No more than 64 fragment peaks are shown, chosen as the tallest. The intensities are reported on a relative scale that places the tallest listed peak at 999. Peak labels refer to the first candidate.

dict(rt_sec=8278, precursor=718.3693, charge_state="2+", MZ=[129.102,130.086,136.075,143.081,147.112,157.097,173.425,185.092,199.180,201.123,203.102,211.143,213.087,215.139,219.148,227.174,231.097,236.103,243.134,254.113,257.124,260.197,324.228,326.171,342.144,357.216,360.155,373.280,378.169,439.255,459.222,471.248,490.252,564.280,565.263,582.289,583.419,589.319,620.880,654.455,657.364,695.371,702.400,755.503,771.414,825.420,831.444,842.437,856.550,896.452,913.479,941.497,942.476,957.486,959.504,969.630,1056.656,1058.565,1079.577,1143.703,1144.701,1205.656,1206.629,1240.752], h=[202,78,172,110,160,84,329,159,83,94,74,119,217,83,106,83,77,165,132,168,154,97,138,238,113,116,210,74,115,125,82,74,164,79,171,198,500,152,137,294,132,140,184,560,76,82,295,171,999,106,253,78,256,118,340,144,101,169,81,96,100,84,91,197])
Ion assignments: 129.102 (y1-H2O); 130.086 (y1-NH3); 147.112 (y1); 203.102 (a2); 213.087 (b2-H2O); 231.097 (b2); 357.216 (y3-H2O); 360.155 (b3-H2O); 378.169 (b3); 459.222 (b4-H2O); 471.248 (y8-H2O++); 490.252 (y4); 589.319 (y5); 702.400 (y6); 831.444 (y7); 941.497 (y8-H2O); 942.476 (y8-NH3); 959.504 (y8); 1058.565 (y9); 1205.656 (y10)
Top hit: ETFVQEIVDEVK
ID confidence: 99%
Modified residues: none; Elemental formula: C64H102N14O23; Theoretical neutral mass: 1434.7242 Da; Mass error: -0.1 ppm; Bonds covered: 8 of 11; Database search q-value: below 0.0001; Source protein: GTP diphosphokinase (ABID13_004278, A0A3E2VCF5); Neutral mass: 1434.724 Da; Residues the ladder does not order: E1-T2, D9-V11
Probable second peptide in the scan: AANPDIIFAPSSITTAPLIIK (3+), giving 143.081 (b2); 257.124 (b3); 260.197 (y2); 373.280 (y3); 582.289 (b6); 583.419 (y5); 654.455 (y6); 695.371 (b7); 755.503 (y7); 842.437 (b8); 856.550 (y8); 913.479 (b9); 969.630 (y9); 1143.703 (y11); 1240.752 (y12)

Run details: Conditions of this sample: material: cell lysate; treatment: vehicle (DMSO); time: 4 h. Digestion: trypsin. The experiment used Orbitrap Fusion as its mass spectrometer.